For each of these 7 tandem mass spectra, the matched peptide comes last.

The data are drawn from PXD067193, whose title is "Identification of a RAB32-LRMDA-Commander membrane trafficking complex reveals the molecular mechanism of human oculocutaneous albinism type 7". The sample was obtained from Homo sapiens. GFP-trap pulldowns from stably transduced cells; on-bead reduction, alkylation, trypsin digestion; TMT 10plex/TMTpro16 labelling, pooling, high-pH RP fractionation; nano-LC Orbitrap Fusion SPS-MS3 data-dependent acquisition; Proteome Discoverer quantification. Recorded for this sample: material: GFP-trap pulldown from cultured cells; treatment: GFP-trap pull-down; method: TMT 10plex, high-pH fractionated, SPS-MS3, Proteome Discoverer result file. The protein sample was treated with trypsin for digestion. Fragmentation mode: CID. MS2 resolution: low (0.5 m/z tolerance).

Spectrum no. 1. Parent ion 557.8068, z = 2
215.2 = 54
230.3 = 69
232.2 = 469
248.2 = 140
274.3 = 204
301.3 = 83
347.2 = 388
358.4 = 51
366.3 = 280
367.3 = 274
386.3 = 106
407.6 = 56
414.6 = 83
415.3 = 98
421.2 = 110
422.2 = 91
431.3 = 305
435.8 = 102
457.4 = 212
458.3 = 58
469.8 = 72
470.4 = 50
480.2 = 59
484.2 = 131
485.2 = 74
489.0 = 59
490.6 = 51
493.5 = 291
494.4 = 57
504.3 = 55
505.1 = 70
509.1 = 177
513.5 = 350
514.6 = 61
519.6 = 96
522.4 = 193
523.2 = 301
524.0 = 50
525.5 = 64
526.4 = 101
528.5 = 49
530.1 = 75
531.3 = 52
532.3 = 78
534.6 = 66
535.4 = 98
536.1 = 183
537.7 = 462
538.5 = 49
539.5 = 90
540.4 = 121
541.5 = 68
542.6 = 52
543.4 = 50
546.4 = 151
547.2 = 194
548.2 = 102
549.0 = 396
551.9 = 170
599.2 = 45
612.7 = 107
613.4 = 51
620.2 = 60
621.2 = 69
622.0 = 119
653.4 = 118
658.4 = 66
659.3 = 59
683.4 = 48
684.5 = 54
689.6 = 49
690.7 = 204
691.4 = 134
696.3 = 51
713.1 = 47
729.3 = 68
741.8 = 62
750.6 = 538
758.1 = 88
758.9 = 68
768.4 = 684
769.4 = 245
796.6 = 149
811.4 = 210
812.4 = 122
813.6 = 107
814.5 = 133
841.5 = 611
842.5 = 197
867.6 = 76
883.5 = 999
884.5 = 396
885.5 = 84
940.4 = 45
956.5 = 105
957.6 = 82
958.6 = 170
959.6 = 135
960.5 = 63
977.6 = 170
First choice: (+229.16)-GVAPVDDGR
P(correct): 0.99
Molecular formula: C44[13C]4H80N13[15N]O16
Calculated mass: 1113.5981 Da
Residues whose order the peaks leave open: G1-V2, P4-V5
Peak labels: y2-NH3 at 215.2, y2 at 232.2, y3 at 347.2, b2 at 386.3, b3 at 457.4, b3 isotope at 458.3, precursor-H2O(2+) at 549.0, b5 at 653.4, y6 at 658.4, y7 at 729.3, b6 at 768.4, b6 isotope at 769.4, y8-NH3 at 811.4, y8-NH3 isotope at 812.4, b7 at 883.5, b7 isotope at 884.5, b8 at 940.4

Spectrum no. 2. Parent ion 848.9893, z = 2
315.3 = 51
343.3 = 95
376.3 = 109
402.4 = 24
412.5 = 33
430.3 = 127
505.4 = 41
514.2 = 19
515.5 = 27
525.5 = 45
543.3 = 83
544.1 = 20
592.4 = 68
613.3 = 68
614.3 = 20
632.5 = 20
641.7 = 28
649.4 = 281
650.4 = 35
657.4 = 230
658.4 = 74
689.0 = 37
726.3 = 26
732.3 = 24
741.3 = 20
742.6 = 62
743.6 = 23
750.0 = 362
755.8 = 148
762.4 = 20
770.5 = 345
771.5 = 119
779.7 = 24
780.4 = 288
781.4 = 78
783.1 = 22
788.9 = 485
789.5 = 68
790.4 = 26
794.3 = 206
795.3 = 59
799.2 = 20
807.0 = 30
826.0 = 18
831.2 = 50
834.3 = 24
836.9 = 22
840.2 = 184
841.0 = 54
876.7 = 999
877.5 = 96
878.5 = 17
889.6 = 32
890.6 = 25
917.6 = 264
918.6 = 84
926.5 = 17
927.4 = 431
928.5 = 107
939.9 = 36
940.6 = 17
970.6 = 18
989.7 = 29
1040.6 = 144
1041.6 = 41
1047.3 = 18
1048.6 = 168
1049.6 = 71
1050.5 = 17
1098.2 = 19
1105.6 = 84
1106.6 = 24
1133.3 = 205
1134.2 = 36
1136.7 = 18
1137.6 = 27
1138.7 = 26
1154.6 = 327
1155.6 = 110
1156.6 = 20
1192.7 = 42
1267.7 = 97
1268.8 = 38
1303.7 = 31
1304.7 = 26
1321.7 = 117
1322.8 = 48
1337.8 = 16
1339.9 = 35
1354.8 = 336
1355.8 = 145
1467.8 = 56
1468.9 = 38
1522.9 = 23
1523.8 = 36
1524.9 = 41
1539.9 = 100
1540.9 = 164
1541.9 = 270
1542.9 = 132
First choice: (+229.16)-LSINLFMGSEK(+229.16)
P(correct): 0.99
Molecular formula: C71[13C]8H131N15[15N]2O21S
Calculated mass: 1695.9635 Da
Residues whose order the peaks leave open: none
Peak labels: a1 at 315.3, b1 at 343.3, y1 at 376.3, a2 at 402.4, b2 at 430.3, y2 at 505.4, a3 at 515.5, b3-H2O at 525.5, b3 at 543.3, b3 isotope at 544.1, y3 at 592.4, y4 at 649.4, y4 isotope at 650.4, b4 at 657.4, b4 isotope at 658.4, y5-H2O at 762.4, b5 at 770.5, b5 isotope at 771.5, y5 at 780.4, y5 isotope at 781.4, precursor-H2O(2+) at 840.2, a6 at 889.6, b6 at 917.6, b6 isotope at 918.6, y6 at 927.4, y6 isotope at 928.5, y7 at 1040.6, y7 isotope at 1041.6, b7 at 1048.6, b7 isotope at 1049.6, b8 at 1105.6, b8 isotope at 1106.6, y8-NH3 at 1137.6, y8 at 1154.6, y8 isotope at 1155.6, b9 at 1192.7, y9 at 1267.7, y9 isotope at 1268.8, b10-H2O at 1303.7, b10 at 1321.7, b10 isotope at 1322.8, y10 at 1354.8, y10 isotope at 1355.8

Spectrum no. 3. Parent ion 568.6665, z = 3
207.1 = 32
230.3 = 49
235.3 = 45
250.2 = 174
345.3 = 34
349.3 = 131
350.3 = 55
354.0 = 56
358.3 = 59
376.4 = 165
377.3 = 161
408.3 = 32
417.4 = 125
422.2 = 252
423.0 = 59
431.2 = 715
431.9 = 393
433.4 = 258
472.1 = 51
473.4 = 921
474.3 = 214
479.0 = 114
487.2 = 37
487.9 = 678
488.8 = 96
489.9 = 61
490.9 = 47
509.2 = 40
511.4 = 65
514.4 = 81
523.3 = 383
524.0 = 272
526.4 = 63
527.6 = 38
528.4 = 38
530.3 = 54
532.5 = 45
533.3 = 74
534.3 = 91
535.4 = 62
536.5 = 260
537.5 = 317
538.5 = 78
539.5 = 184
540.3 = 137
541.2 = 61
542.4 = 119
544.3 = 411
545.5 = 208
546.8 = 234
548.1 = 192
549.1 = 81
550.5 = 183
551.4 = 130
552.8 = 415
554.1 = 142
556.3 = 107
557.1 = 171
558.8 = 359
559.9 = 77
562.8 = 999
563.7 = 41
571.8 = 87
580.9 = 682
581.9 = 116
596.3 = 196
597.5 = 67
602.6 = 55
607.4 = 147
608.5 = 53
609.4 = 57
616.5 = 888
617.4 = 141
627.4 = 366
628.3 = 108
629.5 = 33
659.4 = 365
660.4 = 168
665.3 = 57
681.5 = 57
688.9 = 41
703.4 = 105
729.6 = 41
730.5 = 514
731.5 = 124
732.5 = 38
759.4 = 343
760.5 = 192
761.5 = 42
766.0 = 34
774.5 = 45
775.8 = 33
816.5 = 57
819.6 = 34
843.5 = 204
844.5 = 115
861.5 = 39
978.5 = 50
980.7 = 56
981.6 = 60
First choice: (+229.16)-GAPATPHLADAPK(+229.16)
P(correct): 0.99
Molecular formula: C71[13C]8H128N18[15N]2O21
Calculated mass: 1702.9772 Da
Residues whose order the peaks leave open: G1-T5
Peak labels: y1 at 376.4, y6(2+) or b7-H2O(2+) at 422.2, b7(2+) at 431.2, y2 at 473.4, y2 isotope at 474.3, b8-H2O(2+) at 479.0, b8(2+) at 487.9, b9-H2O(2+) at 514.4, b9(2+) at 523.3, y8(2+) at 539.5, y3 at 544.3, precursor-H2O(3+) at 562.8, b10-H2O(2+) at 571.8, b10(2+) at 580.9, b11-H2O(2+) at 607.4, b11(2+) at 616.5, b5 at 627.4, b5 isotope at 628.3, y4 at 659.4, y4 isotope at 660.4, y5 at 730.5, y5 isotope at 731.5, y6 at 843.5, y6 isotope at 844.5, b7 at 861.5, y7 at 980.7

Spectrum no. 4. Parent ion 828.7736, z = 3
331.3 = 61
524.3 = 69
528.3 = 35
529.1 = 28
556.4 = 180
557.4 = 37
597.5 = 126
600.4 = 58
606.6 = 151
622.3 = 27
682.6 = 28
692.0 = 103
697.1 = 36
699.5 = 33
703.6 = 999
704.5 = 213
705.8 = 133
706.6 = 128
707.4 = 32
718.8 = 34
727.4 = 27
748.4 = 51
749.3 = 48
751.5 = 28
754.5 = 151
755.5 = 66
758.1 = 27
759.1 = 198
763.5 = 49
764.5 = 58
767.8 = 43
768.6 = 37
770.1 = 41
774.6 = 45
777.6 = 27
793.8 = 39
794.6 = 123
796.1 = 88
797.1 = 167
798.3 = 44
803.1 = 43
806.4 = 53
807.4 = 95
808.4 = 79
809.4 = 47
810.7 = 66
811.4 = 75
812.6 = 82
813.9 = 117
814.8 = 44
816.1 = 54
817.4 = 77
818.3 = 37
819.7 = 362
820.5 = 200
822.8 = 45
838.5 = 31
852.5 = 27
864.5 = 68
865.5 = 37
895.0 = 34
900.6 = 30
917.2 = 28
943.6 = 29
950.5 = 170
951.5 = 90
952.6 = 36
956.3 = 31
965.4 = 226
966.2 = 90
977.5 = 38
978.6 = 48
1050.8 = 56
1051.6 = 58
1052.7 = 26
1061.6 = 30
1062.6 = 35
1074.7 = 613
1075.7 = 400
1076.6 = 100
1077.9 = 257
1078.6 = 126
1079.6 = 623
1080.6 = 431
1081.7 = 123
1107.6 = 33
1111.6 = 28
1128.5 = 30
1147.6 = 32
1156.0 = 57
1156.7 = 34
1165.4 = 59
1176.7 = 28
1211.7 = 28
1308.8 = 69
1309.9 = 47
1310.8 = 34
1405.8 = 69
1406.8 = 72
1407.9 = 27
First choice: (+229.16)-TPQPPAEEPPHPLTYSQLPR
P(correct): 0.99
Molecular formula: C110[13C]4H175N28[15N]O33
Calculated mass: 2483.3012 Da
Residues whose order the peaks leave open: P2-Q3, P4-E7, S16-R20
Peak labels: b1 at 331.3, b3 at 556.4, b3 isotope at 557.4, y10-H2O(2+) at 597.5, y5 at 600.4, y10(2+) at 606.6, y12(2+) at 703.6, b11(2+) at 705.8, b12(2+) at 754.5, y13-H2O(2+) at 759.1, y6 at 763.5, y7 at 864.5, y7 isotope at 865.5, b7 at 950.5, b7 isotope at 951.5, y17(2+) at 965.4, b8-H2O at 1061.6, b8-NH3 at 1062.6, y9 at 1074.7, y9 isotope at 1075.7, y19(2+) at 1077.9, b8 at 1079.6, b8 isotope at 1080.6, b9 at 1176.7, y10 at 1211.7, y11 at 1308.8, y11 isotope at 1309.9, y12 at 1405.8, y12 isotope at 1406.8

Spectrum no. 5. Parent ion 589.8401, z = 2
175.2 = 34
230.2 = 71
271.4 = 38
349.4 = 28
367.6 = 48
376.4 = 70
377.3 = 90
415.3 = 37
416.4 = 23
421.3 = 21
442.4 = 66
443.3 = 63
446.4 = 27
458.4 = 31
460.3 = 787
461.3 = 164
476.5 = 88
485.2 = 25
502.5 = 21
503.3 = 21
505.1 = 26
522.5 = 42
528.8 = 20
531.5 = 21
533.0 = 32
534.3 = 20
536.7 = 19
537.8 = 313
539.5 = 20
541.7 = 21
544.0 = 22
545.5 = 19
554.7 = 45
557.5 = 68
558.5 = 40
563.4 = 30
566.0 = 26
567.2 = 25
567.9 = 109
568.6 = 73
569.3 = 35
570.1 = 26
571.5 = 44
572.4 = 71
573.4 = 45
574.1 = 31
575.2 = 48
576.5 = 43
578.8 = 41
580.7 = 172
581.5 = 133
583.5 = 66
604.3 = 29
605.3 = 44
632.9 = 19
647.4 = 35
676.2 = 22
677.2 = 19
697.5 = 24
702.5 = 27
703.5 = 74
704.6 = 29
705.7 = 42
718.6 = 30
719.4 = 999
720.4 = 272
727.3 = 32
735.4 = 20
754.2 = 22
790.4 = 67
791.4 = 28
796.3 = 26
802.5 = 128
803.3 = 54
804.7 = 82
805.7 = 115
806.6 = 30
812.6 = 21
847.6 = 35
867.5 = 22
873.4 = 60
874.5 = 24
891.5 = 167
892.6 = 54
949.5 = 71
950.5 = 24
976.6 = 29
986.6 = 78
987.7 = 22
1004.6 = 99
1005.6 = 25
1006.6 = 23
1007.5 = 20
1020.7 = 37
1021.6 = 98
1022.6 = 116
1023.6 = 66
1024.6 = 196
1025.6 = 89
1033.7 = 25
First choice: (+229.16)-FVQDATIR
P(correct): 0.99
Molecular formula: C50[13C]4H88N13[15N]O15
Calculated mass: 1177.6658 Da
Residues whose order the peaks leave open: none
Peak labels: y1 at 175.2, b1 at 377.3, y4-H2O at 442.4, y4 at 460.3, y4 isotope at 461.3, b2 at 476.5, a3 at 576.5, precursor-H2O(2+) at 580.7, b3 at 604.3, b4-NH3 at 702.5, y6 at 703.5, y6 isotope at 704.6, b4 at 719.4, b4 isotope at 720.4, b5 at 790.4, b5 isotope at 791.4, y7 at 802.5, y7 isotope at 803.3, b6-H2O at 873.4, b6 at 891.5, b6 isotope at 892.6, b7-H2O at 986.6, b7 at 1004.6, b7 isotope at 1005.6

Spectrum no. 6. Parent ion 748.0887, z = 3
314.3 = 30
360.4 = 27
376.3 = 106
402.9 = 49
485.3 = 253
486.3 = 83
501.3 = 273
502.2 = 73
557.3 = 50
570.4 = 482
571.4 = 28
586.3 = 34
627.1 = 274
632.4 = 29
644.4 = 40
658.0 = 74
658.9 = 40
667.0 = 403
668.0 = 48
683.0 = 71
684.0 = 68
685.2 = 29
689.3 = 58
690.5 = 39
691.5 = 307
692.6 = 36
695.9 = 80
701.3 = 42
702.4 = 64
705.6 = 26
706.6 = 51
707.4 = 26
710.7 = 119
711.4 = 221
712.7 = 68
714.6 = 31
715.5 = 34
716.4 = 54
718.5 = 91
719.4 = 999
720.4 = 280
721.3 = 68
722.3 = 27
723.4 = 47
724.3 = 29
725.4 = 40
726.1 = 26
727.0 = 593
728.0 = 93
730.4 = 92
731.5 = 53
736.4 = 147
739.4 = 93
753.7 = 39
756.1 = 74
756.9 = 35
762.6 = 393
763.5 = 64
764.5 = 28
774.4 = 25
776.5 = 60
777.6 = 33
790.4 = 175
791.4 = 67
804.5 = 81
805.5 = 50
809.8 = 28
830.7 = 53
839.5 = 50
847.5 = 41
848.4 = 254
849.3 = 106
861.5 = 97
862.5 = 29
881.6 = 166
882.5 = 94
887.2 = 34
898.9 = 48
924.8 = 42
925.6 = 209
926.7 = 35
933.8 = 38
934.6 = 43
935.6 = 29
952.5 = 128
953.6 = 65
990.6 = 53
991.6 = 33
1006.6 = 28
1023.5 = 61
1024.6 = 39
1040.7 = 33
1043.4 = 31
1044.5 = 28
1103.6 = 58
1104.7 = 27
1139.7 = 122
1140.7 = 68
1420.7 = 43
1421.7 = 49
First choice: (+229.16)-ATVPLQSNVIEAAPDMK(+229.16)
P(correct): 0.99
Molecular formula: C93[13C]8H170N22[15N]2O30S
Calculated mass: 2241.2444 Da
Residues whose order the peaks leave open: A1-V3, P4-L5, S7-N8, P14-M16
Peak labels: y1 at 376.3, b3 at 501.3, b3 isotope at 502.2, b9(2+) at 570.4, b10(2+) at 627.1, b11(2+) at 691.5, b5 at 711.4, y4 at 719.4, y4 isotope at 720.4, b12(2+) at 727.0, b13(2+) at 762.6, y5 at 790.4, y5 isotope at 791.4, b6 at 839.5, y6 at 861.5, y6 isotope at 862.5, y7 at 990.6, y7 isotope at 991.6, b8 at 1040.7, y8 at 1103.6, y8 isotope at 1104.7, b9 at 1139.7, b9 isotope at 1140.7

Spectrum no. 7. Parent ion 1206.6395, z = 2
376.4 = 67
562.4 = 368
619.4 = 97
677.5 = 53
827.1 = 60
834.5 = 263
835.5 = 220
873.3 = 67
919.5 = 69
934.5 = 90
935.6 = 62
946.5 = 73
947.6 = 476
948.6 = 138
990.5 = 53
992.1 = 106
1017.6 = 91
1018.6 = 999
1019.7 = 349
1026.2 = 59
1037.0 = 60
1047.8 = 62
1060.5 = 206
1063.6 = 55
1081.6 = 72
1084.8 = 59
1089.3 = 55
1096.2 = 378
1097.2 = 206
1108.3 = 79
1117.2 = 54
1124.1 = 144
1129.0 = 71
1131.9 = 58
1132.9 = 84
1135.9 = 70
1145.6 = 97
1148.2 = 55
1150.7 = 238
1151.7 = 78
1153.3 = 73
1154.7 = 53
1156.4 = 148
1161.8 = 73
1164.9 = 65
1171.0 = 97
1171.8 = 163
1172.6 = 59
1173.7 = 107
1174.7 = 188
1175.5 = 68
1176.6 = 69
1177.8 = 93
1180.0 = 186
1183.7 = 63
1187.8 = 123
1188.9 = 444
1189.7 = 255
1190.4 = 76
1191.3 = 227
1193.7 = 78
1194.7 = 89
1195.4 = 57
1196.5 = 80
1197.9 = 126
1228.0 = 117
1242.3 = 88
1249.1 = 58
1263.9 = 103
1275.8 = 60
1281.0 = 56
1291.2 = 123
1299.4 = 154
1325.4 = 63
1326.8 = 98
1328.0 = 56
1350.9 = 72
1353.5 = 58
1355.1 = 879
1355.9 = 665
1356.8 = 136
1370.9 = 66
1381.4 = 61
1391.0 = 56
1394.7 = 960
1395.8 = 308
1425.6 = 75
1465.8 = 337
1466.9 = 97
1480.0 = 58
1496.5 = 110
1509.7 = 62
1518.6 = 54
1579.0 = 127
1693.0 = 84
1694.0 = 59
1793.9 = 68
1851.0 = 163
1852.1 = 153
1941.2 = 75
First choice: (+229.16)-EIFTNLAPFSEVSADGEK(+229.16)
P(correct): 0.99
Molecular formula: C103[13C]8H172N22[15N]2O35
Calculated mass: 2411.2626 Da
Residues whose order the peaks leave open: E1-F3, P8-F9, S13-A14, G16-E17
Peak labels: y1 at 376.4, y3 at 562.4, b3 at 619.4, y4 at 677.5, b5 at 834.5, y6 at 835.5, a6 at 919.5, y7 at 934.5, y7 isotope at 935.6, b6 at 947.6, b6 isotope at 948.6, b7 at 1018.6, b7 isotope at 1019.7, y8 at 1063.6, y9 at 1150.7, y9 isotope at 1151.7, precursor-H2O(2+) at 1197.9, y11 at 1394.7, y11 isotope at 1395.8, y12 at 1465.8, y12 isotope at 1466.9, y13 at 1579.0, y14 at 1693.0, y14 isotope at 1694.0, y15 at 1793.9, b15 at 1851.0, b15 isotope at 1852.1